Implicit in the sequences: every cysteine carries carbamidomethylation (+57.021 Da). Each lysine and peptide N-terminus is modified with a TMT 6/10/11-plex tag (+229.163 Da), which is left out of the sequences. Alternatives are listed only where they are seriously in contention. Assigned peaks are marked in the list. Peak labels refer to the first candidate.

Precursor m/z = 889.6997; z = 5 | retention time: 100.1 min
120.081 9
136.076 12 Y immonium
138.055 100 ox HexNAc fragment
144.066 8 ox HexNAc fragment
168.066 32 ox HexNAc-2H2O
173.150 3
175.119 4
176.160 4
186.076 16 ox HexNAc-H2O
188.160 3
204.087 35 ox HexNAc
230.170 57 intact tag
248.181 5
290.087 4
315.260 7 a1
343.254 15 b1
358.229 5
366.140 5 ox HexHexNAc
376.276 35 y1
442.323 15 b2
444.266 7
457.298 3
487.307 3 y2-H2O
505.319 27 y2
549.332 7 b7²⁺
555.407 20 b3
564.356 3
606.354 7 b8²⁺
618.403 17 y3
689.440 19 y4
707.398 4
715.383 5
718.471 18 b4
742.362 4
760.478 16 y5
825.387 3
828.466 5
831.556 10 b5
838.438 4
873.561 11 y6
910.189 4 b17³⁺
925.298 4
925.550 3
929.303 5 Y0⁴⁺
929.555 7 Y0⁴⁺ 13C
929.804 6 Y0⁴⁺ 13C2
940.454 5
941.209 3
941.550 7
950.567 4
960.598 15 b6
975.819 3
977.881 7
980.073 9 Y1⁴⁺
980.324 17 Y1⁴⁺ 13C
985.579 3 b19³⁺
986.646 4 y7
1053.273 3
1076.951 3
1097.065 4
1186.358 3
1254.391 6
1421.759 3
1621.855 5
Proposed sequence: LVLYLEHNLEKN[Glycan:HexNAc2Hex2]STKEEILAALEK (prob. 0.90)
Elemental formula: C186[13C]16H335N37[15N]4O68; Calculated mass: 4443.4434 Da; Error: +4.2 ppm; Backbone bonds with an ion: 15 of 23; Protein's organism: Mus musculus

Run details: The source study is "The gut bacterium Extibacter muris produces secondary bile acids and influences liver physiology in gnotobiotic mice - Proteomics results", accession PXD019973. Sample organism: Mus musculus. Sample conditions: material: liver. The protease used was trypsin. Mass spectrometer used: Q Exactive HF.